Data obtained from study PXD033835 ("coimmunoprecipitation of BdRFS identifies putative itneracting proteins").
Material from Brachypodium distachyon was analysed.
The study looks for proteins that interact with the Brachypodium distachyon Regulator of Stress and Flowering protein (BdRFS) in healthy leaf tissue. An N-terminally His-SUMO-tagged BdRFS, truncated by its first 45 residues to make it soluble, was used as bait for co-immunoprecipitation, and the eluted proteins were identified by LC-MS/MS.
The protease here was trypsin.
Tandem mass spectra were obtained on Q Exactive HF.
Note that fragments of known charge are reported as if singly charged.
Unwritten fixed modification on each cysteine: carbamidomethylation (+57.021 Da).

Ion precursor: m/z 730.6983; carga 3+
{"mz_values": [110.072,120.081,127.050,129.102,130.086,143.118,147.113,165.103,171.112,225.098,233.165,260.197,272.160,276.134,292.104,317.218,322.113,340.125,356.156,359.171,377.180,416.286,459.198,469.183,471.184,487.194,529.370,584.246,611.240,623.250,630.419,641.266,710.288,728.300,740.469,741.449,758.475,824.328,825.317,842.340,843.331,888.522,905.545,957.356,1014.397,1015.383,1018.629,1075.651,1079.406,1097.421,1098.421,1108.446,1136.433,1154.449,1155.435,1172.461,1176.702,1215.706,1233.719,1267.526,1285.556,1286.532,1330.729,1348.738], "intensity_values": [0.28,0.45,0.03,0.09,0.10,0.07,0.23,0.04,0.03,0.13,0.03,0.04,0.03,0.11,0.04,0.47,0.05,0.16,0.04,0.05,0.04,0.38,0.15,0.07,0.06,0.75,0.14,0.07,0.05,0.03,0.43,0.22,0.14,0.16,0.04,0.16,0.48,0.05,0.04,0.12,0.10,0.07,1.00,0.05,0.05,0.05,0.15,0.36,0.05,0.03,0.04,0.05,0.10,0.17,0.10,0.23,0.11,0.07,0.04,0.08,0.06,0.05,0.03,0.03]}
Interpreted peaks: 147.113 (y_1 +K); 260.197 (y_2 +L); 317.218 (y_3 +G); 416.286 (y_4 +V); 529.370 (y_5 +I); 630.419 (y_6 +T); 758.475 (y_7 +Q); 905.545 (y_8 +F); 1018.629 (y_9 +L); 1075.651 (y_10 +G); 1176.702 (y_11 +T); 1233.719 (y_12 +G); 1348.738 (y_13 +N[Deamidated]); 225.098 (b_2 +HS); 340.125 (b_3 +D); 487.194 (b_4 +F); 584.246 (b_5 +P); 641.266 (b_6 +G); 728.300 (b_7 +S); 842.340 (b_8 +N); 1014.397 (b_10 +N[Deamidated]G); 1172.461 (b_12 +TG); 129.102 (y_1-H2O); 130.086 (y_1-NH3); 740.469 (y_7-H2O); 741.449 (y_7-NH3); 888.522 (y_8-NH3); 1215.706 (y_12-H2O); 1330.729 (y_13-H2O); 322.113 (b_3-H2O); 469.183 (b_4-H2O); 710.288 (b_7-H2O); 824.328 (b_8-H2O); 825.317 (b_8-NH3); 1097.421 (b_11-H2O); 1098.421 (b_11-NH3); 1154.449 (b_12-H2O); 1155.435 (b_12-NH3); 1267.526 (b_13-H2O); 459.198 (a_4); 143.118 (internal GL-CO); 171.112 (internal GL); 272.160 (internal TGL); 276.134 (internal FQ); 356.156 (internal PGSN); 359.171 (internal FQT-H2O); 377.180 (internal FQT); 471.184 (internal PGSNN[Deamidated]); 110.072 (imm H); 120.081 (imm F)
Proposed sequence: HSDFPGSNN[Deamidated]GTGLFQTIVGLK [high, 98%]
Precursor error: -1.0 ppm; Intensity explained: 92%; Backbone bonds with an ion: 19 of 20; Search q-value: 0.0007; Measured neutral mass: 2189.073 Da; Residues the ladder does not order: H1-S2